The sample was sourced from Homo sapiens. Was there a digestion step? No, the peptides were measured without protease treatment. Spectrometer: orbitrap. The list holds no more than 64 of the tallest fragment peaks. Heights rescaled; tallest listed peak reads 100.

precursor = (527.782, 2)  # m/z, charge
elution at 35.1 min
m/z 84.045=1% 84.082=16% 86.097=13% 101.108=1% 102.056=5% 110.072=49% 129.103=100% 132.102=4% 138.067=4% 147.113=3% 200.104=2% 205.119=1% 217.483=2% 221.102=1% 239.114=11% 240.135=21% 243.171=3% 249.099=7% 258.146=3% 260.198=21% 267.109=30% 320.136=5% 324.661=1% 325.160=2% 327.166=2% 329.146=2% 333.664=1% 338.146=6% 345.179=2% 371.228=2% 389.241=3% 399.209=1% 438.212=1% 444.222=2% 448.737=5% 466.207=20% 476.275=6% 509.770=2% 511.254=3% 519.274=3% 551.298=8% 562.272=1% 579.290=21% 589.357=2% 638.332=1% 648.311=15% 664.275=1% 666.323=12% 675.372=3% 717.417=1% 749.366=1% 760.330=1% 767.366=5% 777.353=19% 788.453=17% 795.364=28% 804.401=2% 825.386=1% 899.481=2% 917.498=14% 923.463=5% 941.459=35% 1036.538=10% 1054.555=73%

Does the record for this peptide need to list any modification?
Nope.

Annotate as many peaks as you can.
132.10 is y1 +I, 260.20 is y2 +K, 389.24 is y3 +E, 476.28 is y4 +S, 589.36 is y5 +L, 717.42 is y6 +Q, 788.45 is y7 +A, 917.50 is y8 +E, 267.11 is b2 +HE, 338.15 is b3 +A, 466.21 is b4 +Q, 579.29 is b5 +L, 666.32 is b6 +S, 333.66 is b6^2, 795.36 is b7 +E, 923.46 is b8 +K, 243.17 is y2-NH3, 371.23 is y3-H2O, 899.48 is y8-H2O, 249.10 is b2-H2O, 320.14 is b3-H2O, 648.31 is b6-H2O, 324.66 is b6-H2O^2, 777.35 is b7-H2O, 239.11 is a2, 438.21 is a4, 551.30 is a5, 638.33 is a6, 767.37 is a7, 1054.56 is precursor, 200.10 is int AQ, 240.14 is int EK-H2O, 258.15 is int EK, 327.17 is int SEK-H2O, 329.15 is int EAQ, 345.18 is int SEK, 84.05 is Imm-E-H2O, 84.08 is Imm-K-NH3, 86.10 is Imm-L/I, 101.11 is Imm-K, 102.06 is Imm-E, 110.07 is Imm-H

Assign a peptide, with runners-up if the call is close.
1. HEAQLSEKI | 99%

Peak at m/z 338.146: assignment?
m/z 338.146 is assigned as b3, that is, the first 3 residues (HEA), charge 1+.

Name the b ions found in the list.
b2, b3, b4, b5, b6, b7 and b8.

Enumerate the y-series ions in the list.
y1, y2, y3, y4, y5, y6, y7 and y8.

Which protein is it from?
Nuclear pore complex protein Nup155 (NUP155, O75694), residues 768 to 776.